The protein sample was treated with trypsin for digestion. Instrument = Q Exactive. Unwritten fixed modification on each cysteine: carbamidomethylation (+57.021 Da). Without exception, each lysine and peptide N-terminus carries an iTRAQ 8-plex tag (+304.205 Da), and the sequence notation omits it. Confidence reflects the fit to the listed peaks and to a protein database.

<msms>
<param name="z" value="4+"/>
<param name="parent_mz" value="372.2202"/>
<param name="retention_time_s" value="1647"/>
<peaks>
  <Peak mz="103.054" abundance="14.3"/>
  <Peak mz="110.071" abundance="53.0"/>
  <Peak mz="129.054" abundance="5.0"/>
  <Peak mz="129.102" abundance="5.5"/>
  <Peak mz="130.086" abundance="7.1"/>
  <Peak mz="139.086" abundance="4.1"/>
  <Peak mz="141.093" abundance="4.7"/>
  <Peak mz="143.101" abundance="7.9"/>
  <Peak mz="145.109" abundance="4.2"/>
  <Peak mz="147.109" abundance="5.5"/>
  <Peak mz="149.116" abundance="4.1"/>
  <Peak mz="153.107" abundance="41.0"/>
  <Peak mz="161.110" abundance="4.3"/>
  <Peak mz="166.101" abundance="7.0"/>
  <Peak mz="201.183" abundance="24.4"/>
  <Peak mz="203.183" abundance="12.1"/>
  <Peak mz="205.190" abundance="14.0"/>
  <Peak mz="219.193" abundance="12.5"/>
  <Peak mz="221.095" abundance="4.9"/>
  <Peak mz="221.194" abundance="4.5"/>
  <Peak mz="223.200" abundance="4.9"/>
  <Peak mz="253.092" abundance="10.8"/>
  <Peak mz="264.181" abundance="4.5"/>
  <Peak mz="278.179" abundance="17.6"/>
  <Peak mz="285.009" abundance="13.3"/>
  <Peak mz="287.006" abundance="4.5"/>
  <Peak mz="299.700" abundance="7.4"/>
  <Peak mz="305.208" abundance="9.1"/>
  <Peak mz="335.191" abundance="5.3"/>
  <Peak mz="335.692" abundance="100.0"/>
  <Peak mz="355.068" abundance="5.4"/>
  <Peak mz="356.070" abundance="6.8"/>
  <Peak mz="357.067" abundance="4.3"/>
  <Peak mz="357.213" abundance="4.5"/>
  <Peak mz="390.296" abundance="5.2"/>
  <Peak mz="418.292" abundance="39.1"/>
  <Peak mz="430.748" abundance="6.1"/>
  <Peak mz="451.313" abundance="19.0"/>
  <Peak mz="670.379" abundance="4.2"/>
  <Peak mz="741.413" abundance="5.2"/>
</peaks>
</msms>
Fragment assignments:
451.313 y1
299.700 y2++
418.292 b1
278.179 b2++
670.379 b3
335.692 b3++
741.413 b4
390.296 a1
253.092 int(HD)
110.071 Imm-H
305.208 cleaved tag
Candidates, best first:
- LHDAFFK, probability 0.99
Modifications: only the fixed ones; Molecular formula: C57[13C]14H108N16[15N]2O16; Matched intensity: 52%; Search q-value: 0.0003; Measured neutral mass: 1484.852 Da; Residues whose order the peaks leave open: none